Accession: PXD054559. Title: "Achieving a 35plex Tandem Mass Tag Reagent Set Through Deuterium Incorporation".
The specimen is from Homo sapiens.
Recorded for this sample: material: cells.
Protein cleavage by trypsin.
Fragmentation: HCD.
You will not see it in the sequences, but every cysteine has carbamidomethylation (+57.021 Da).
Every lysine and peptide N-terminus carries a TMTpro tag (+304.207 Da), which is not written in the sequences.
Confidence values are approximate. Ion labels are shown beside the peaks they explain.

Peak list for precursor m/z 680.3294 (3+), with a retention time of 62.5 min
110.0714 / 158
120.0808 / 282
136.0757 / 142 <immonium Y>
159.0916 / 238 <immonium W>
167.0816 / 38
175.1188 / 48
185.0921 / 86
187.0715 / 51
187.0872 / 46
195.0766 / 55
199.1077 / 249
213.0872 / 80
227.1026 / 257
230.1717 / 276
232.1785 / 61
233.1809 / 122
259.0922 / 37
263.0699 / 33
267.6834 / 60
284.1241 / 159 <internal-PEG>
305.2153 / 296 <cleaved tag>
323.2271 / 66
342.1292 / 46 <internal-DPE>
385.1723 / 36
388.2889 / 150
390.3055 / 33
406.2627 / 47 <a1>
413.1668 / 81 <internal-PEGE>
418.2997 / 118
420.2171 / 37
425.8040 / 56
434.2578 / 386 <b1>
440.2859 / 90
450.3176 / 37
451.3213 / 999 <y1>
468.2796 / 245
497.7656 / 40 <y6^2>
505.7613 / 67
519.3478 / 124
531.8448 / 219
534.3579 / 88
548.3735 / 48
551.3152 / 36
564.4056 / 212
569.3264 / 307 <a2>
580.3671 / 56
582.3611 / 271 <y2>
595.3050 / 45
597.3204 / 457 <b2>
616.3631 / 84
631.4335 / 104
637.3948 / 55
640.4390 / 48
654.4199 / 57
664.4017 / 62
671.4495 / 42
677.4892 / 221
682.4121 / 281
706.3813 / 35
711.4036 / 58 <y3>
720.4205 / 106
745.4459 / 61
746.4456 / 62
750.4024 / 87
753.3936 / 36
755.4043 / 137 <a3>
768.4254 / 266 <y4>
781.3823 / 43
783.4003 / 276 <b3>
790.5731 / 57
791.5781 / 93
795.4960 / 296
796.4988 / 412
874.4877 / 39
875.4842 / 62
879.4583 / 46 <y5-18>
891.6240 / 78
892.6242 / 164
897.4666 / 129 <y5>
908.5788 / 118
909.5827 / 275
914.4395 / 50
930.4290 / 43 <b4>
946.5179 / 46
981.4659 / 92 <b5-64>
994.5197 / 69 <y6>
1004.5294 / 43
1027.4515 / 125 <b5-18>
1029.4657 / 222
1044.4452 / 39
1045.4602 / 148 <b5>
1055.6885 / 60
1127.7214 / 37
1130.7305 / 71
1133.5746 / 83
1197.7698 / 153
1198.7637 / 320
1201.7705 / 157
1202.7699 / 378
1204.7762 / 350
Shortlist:
1. EYWM[+15.9949]DPEGEMK, 99%
Mods: oxidation on M4; Molecular formula: C78[13C]14H137N15[15N]4O28S2; Theoretical neutral mass: 2037.9673 Da; Precursor mass error: -0.5 ppm; Intensity explained: 36%; Cleavages seen: 10 of 10; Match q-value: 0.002; Protein: Activated RNA polymerase II transcriptional coactivator p15 (SUB1, P53999); Position in protein: 87-97; Taxon: Homo sapiens; Measured neutral mass: 2037.966 Da